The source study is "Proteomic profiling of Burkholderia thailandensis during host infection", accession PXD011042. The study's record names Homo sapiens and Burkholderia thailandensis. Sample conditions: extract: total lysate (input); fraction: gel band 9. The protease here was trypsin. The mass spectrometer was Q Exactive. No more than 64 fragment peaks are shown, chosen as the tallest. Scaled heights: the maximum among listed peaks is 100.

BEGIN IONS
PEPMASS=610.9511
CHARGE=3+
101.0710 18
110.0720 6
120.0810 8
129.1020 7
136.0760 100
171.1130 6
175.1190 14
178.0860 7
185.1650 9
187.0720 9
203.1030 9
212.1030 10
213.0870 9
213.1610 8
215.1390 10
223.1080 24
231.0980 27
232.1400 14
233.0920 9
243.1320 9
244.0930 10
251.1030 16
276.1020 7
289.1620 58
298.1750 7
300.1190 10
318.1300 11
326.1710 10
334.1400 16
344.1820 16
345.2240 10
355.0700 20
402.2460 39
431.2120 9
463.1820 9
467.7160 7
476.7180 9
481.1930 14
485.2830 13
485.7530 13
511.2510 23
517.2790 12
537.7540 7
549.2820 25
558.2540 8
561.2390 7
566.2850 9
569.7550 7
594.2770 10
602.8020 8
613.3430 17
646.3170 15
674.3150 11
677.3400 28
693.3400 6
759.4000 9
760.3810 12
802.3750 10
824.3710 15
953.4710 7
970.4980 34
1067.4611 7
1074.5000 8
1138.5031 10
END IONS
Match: YSTEIVADQM[+15.9949]QM[+15.9949]LGGR
Confidence: 0.99
Formula: C75H123N21O28S2; Share of listed intensity explained: 75%; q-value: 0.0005; Protein: Single-stranded DNA-binding protein (ssb, A0AAW9D6X2); Residues: 96-111; Protein's organism: Burkholderia thailandensis; Neutral mass: 1829.831 Da; Order not fixed by the main ion series: Y1-S2, T3-E4
What each peak is: 136.0760 (immonium Y), 289.1620 (y3), 402.2460 (y4), 677.3400 (y6), 231.0980 (int TE), 549.2820 (y5), 223.1080 (a2), 101.0710 (immonium Q), 613.3430 (y6-CH4SO), 344.1820 (int TEI), 334.1400 (b3-H2O), 251.1030 (b2), 824.3710 (y7), 175.1190 (y1), 481.1930 (b4), 232.1400 (y2), 485.2830 (y5-CH4SO), 760.3810 (y7-CH4SO), 318.1300 (int STE), 326.1710 (int TEI-H2O), 300.1190 (int STE-H2O), 244.0930 (int DQ), 1138.5031 (y10), 594.2770 (b5), 215.1390 (int EI-CO), 463.1820 (b4-H2O), 476.7180 (y8++), 185.1650 (int IV-CO), 566.2850 (a5), 203.1030 (int TE-CO), 431.2120 (int STEI), 233.0920 (b2-H2O), 187.0720 (int AD), 243.1320 (int EI), 213.0870 (int TE-H2O), 213.1610 (int IV), 1074.5000 (y10-CH4SO), 276.1020 (int QM[+15.9949]), 1067.4611 (y9), 561.2390 (y10-NH3++), 537.7540 (y10-CH4SO++), 569.7550 (y10++), 693.3400 (b6), 171.1130 (int VA)